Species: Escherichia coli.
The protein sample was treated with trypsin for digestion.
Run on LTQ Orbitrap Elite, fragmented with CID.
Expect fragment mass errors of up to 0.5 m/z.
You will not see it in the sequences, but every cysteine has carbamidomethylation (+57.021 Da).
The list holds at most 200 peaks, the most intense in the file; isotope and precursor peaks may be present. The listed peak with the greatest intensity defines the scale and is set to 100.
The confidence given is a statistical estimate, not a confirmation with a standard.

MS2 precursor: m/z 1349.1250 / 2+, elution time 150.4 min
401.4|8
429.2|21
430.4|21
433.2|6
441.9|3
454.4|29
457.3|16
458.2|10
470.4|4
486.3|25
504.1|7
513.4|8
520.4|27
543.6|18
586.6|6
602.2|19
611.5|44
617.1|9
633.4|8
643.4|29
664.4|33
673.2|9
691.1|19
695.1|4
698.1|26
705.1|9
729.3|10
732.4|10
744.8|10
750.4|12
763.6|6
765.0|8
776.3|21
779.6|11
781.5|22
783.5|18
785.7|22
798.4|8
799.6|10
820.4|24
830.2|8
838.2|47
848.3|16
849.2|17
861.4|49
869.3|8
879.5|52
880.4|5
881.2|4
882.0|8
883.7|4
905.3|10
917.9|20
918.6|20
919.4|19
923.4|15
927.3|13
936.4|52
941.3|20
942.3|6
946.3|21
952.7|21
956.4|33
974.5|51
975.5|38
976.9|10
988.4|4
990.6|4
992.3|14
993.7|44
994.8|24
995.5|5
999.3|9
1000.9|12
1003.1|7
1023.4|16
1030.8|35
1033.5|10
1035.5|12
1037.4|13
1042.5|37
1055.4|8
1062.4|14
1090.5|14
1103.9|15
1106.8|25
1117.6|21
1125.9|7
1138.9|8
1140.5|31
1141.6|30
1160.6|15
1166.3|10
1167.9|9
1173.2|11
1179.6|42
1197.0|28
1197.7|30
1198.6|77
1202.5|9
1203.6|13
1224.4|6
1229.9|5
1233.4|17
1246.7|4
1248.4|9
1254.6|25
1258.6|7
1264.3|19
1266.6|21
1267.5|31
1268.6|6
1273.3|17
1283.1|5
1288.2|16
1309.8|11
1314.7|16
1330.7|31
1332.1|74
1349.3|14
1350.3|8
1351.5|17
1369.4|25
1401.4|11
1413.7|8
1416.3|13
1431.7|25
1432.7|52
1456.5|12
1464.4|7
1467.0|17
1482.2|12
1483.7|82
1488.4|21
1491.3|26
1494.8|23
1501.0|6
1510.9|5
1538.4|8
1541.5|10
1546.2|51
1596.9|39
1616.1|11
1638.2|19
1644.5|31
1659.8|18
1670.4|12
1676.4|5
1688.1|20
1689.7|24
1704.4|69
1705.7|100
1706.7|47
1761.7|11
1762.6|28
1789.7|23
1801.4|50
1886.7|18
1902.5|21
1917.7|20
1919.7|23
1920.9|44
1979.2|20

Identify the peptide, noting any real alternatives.
(pyro)-QVSGMEYTLCNSFGFGGTNGSLIFK
Probability correct: 99%

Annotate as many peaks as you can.
y16 = 1705.7, y9 = 936.4, y8 or b8 = 879.5, b9-H2O = 974.5, b8-H2O = 861.4, y16+i = 1706.7, y10 = 993.7, b9-H2O+i = 975.5, y19^2 = 1042.5, y6 = 664.4, y11 = 1140.5, y12 = 1197.7, y4 = 520.4, y14 = 1431.7, b5 = 486.3, y20^2 = 1106.8, y10+i = 994.8, b18 = 1919.7, b11 = 1266.6, b9 = 992.3, a7 = 750.4, b16 = 1761.7, b11-H2O = 1248.4, y13^2 = 673.2, y14-H2O = 1413.7

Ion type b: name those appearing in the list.
b5, b9, b11, b16 and b18.

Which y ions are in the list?
y4, y6, y9, y10, y11, y12, y13, y14, y16, y19 and y20.

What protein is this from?
3-oxoacyl-[acyl-carrier-protein] synthase 2 (fabF, P0AAI7), residues 387 to 411.

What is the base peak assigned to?
You are looking at y16 at m/z 1705.7, which corresponds to the last 16 residues (CNSFGFGGTNGSLIFK), charge 1+.